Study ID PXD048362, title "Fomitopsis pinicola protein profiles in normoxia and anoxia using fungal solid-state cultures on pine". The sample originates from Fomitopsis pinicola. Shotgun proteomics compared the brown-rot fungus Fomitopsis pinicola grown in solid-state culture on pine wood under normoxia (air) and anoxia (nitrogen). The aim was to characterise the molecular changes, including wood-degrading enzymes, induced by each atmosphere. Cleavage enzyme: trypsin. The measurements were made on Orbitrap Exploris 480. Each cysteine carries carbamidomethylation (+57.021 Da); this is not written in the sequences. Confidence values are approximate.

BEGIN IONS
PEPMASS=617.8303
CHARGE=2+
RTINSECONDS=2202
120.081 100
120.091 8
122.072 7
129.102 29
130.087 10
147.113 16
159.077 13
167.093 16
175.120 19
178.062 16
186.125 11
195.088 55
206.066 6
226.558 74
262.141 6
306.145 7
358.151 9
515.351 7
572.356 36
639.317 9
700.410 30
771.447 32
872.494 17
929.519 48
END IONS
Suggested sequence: TGFGTAQGQLVR (very high)
PTMs: none | Theoretical neutral mass: 1233.6466 Da | Precursor mass error: -0.4 ppm | Cleavages seen: 7 of 11 | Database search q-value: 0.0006 | Precursor neutral mass: 1233.646 Da | Order taken from the database: T1-G2, G8-V11
Assigned peaks:
imm(F)	120.081
b2+	159.077
y1+	175.120
b3+	306.145
y5+	572.356
y6+	700.410
y7+	771.447
y8+	872.494
y9+	929.519